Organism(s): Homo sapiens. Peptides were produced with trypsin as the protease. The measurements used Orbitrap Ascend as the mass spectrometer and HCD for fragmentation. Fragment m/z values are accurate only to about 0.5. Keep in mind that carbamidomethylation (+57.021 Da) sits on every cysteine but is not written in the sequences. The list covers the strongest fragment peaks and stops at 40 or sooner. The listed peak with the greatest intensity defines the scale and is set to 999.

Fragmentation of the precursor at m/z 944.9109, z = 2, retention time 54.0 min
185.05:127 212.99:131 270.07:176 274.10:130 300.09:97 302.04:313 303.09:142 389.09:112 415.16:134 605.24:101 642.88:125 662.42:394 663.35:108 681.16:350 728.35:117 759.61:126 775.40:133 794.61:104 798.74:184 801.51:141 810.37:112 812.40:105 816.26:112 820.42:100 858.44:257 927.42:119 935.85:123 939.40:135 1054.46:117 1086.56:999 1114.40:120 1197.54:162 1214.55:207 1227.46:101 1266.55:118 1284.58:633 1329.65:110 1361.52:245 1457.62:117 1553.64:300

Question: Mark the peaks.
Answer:
  185.05 y1 +R[Label:13C(6)15N(4)]
  801.51 y6
  858.44 y7 +G
  1086.56 y9 +PM
  1214.55 y10 +Q
  1329.65 y11 +D
  1457.62 y12 +Q
  303.09 b3 +NTS
  1197.54 y10-NH3
  415.16 b4-NH3
  775.40 a7
  935.85 p-H2O^2

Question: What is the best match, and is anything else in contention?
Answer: NTSEQDQPMGGWEMIR[Label:13C(6)15N(4)]
Match confidence: 99%

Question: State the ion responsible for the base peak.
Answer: Peak m/z 1086.56 -> y9: the last 9 residues (PMGGWEMIR), charge 1+.